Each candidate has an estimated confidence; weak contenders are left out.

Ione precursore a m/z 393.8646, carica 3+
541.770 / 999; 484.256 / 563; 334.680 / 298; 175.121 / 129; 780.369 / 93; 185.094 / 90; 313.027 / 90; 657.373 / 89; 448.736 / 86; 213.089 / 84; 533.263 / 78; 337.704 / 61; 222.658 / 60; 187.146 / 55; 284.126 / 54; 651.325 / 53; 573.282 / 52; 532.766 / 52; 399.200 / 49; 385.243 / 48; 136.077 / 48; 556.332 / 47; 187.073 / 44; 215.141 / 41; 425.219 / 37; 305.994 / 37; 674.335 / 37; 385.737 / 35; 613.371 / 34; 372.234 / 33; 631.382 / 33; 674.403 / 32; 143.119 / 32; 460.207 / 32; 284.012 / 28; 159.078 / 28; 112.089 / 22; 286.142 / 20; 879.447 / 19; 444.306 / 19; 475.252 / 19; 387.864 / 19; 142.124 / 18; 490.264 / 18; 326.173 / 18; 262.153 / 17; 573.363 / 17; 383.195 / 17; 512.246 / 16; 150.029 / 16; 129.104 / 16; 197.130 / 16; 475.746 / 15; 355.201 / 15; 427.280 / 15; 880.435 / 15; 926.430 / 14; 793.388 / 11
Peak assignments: y1 at 175.121, y2 at 262.153, y3 at 425.219, y5^2 at 334.680, y6^2 at 399.200, y7^2 at 448.736, y8^2 at 484.256, y9^2 at 541.770, b2 at 213.089, b3 at 284.126, b4 at 383.195, y5-17 at 651.325, y6-17 at 780.369, y7-17 at 879.447, y8-18^2 at 475.252, y8-17^2 at 475.746, y9-18^2 at 532.766, a2 at 185.094, a4 at 355.201, parent-18^3 at 387.864, DA-28 internal at 159.078, DA internal at 187.073, DAV internal at 286.142, imm. R-17 at 112.089, imm. Y at 136.077
Best candidate: PDAVESRYSR [99%]
Matched intensity: 71%; Backbone bonds with an ion: 8 of 9; Source protein: Platelet endothelial cell adhesion molecule (PECAM1, P16284); Residues: 721-730; Organism: Homo sapiens; Precursor neutral mass: 1178.572 Da

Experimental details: The material is from Homo sapiens. These are HCD spectra.